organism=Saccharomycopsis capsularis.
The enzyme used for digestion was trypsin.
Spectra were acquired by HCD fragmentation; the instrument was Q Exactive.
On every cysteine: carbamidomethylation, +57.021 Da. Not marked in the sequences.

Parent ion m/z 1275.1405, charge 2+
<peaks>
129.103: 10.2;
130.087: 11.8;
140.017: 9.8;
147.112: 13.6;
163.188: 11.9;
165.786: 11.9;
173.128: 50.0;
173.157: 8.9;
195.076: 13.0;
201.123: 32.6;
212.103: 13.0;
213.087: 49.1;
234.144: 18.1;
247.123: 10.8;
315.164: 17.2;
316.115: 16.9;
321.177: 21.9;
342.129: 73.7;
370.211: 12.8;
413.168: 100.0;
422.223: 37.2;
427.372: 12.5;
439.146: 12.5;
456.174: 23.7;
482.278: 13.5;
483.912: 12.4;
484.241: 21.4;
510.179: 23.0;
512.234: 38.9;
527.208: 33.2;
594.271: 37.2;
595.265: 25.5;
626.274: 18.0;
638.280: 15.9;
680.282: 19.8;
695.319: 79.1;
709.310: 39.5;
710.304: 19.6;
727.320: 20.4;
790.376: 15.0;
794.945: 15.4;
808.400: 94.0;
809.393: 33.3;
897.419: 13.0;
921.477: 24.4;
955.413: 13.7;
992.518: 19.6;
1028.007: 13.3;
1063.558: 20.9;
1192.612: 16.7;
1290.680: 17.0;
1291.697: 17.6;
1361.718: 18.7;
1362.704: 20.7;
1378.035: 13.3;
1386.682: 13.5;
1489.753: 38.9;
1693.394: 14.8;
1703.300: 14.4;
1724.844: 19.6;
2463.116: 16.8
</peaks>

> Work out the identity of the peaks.
y1 = 147.112 | y2 = 234.144 | y3 = 321.177 | y4 = 422.223 | y6 = 594.271 | y7 = 695.319 | y8 = 808.400 | y9 = 921.477 | y10 = 992.518 | y11 = 1063.558 | y13 = 1290.680 | y14 = 1361.718 | b2 = 201.123 | b3 = 315.164 | b7 = 727.320 | b9 = 897.419 | y1-H2O = 129.103 | y1-NH3 = 130.087 | b6-H2O = 638.280 | b7-H2O = 709.310 | b7-NH3 = 710.304 | b18-NH3 = 1724.844 | a2 = 173.128 | internal-NP = 212.103 | internal-PD = 213.087 | internal-DEA = 316.115 | internal-PDE = 342.129 | internal-PDEA = 413.168 | internal-NPDE = 456.174 | internal-PDEAV = 512.234

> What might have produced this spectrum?
#1 SINPDEAVAYGAAVQAAILTGDTSSK: secure, 99%

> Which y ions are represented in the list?
y1, y2, y3, y4, y6, y7, y8, y9, y10, y11, y13 and y14.

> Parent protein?
Heat shock protein 70 (DASC09_056250, A0AAV5QUU3, Saccharomycopsis crataegensis), residues 364 to 389.

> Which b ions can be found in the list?
b2, b3, b7 and b9.

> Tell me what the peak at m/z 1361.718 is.
The ion at m/z 1361.718 is y14, corresponding to the last 14 residues (AVQAAILTGDTSSK), charge 1+.